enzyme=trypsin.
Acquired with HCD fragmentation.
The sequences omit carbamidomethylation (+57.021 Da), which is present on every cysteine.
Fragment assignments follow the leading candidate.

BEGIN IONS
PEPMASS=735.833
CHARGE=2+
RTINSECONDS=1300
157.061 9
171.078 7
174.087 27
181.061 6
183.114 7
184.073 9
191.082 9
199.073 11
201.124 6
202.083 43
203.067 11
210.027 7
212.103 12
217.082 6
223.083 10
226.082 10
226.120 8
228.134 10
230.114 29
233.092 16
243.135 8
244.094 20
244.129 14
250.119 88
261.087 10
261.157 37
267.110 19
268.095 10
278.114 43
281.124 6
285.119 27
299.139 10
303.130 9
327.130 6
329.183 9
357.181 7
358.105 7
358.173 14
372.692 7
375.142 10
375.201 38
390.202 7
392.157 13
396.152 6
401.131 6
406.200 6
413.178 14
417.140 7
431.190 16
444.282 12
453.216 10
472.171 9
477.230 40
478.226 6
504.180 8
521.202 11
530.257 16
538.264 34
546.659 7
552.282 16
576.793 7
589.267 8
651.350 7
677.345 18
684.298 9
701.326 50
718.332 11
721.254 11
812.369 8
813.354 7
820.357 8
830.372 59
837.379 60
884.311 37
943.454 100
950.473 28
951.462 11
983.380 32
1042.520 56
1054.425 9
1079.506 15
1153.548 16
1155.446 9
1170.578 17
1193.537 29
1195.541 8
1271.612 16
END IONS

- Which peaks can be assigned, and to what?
  261.157: y2
390.202: y3
477.230: y4
677.345: y6
837.379: y7
950.473: y8
1079.506: y9
1193.537: y10
278.114: b2
392.157: b3
521.202: b4
244.129: y2-NH3
820.357: y7-NH3
261.087: b2-NH3
504.180: b4-NH3
250.119: a2

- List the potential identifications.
  NYNEICSISENK
Match probability: 0.99

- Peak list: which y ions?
  y2, y3, y4, y6, y7, y8, y9 and y10.

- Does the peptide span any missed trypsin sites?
  No, none.

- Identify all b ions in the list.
  b2, b3 and b4.

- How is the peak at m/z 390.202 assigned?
  m/z 390.202 corresponds to y3, i.e. the last 3 residues (ENK), charge 1+.